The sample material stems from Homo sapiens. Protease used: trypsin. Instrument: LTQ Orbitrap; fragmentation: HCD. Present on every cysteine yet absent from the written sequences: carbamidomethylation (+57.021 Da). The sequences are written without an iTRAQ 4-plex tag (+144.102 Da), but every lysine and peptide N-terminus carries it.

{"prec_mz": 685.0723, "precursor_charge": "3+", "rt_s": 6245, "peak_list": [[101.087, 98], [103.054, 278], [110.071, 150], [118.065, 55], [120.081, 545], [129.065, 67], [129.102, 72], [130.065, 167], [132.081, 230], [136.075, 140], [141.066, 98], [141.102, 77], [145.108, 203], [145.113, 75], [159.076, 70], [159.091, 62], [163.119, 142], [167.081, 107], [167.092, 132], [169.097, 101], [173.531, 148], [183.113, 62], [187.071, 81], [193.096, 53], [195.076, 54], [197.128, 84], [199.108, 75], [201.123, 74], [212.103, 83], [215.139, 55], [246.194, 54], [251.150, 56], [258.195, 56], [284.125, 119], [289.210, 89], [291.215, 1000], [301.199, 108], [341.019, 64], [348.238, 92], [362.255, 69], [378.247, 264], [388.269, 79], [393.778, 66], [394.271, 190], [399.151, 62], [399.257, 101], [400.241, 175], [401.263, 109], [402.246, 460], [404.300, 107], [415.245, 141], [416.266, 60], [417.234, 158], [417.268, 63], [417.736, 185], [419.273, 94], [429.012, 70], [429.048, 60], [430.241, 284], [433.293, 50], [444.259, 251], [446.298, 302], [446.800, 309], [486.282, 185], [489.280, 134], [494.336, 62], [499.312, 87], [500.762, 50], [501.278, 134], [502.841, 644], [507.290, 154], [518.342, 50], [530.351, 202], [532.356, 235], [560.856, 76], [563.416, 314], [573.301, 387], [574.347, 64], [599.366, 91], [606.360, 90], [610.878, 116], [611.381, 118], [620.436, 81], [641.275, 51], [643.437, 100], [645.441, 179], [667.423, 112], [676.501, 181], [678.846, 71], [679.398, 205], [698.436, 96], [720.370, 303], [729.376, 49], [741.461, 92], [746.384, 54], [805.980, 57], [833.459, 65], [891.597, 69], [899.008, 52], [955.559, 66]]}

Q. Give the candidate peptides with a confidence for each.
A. IGEEFLTDLSQLKK (99%)

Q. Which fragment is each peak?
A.
imm. F 120.08
b1 258.20
y1 291.22
y4-NH3 2+ 394.27
a3 416.27
b3 444.26
y5 2+ 446.30
y5 2+ 13C 446.80
y6 2+ 502.84
y2 563.42
b4 573.30
y8 2+ 610.88
y8 2+ 13C 611.38
y9 2+ 667.42
y3 676.50
precursor-NH3 3+ 679.40
b5 720.37
b6 833.46
y5 891.60

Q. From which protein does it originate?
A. Glycogen phosphorylase, brain form (PYGB, P11216), residues 508 to 521.

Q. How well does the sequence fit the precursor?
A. A theoretical m/z of 685.0684 puts the error at +5.8 ppm.

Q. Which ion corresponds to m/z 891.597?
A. The identity of the m/z 891.597 peak is y5: the last 5 residues (SQLKK), charge 1+.

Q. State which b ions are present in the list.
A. b1, b3, b4, b5 and b6.